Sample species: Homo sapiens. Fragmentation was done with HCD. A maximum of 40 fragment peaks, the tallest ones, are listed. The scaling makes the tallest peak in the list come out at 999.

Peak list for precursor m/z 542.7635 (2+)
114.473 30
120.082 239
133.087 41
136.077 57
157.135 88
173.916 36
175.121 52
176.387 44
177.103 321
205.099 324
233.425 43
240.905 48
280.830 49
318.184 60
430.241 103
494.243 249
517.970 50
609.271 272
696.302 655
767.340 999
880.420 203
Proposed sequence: GFIASDMTSR
Confidence in the match: confident
Mods: none; Precursor mass error: +9.7 ppm; Intensity explained: 85%; Backbone bonds with an ion: 6 of 9; Stretches of unproven order: G1-F2, M7-S9
Ions assigned:
120.082	imm. F
175.121	y1
177.103	a2
205.099	b2
318.184	b3
494.243	y4
609.271	y5
696.302	y6
767.340	y7
880.420	y8